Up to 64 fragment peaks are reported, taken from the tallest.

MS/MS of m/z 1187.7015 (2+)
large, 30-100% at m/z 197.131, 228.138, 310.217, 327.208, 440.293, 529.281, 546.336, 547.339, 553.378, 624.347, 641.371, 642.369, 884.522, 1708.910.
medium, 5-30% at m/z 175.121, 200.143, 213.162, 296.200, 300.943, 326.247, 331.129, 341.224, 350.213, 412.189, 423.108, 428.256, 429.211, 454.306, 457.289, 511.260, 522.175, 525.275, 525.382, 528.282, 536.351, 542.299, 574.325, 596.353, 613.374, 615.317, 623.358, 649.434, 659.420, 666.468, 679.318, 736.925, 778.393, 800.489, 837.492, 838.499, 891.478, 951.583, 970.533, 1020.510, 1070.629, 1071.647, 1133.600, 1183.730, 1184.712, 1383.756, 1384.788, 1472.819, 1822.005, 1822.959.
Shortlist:
1. NIVIILPVENGEITNLLPEQR	90%
Modified residues: none
Precursor error: +26.0 ppm
Explained intensity: 47%
Observed mass: 2373.388 Da
Order not fixed by the main ion series: N1-I2, P7-L16, P18-Q20
Identified fragments:
  175.121 y1
  197.131 internal PV
  200.143 a2
  213.162 internal IV
  228.138 b2
  310.217 internal LPV
  326.247 internal IVI
  327.208 b3
  341.224 internal NLL
  440.293 b4
  525.382 a5
  529.281 y4
  536.351 b5-NH3
  553.378 b5
  642.369 y5
  649.434 b6-NH3
  666.468 b6
  1708.910 y15
  1822.005 y16

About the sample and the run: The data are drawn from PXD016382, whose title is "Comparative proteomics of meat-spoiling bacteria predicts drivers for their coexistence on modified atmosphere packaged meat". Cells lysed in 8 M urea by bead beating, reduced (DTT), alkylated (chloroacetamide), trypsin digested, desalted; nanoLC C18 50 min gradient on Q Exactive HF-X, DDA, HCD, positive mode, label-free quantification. Conditions of this sample: material: bacterial cells; medium: meat simulation medium; time: exponential growth phase. Digestion was done with trypsin. The instrument was Q Exactive HF-X, and the fragmentation method was HCD.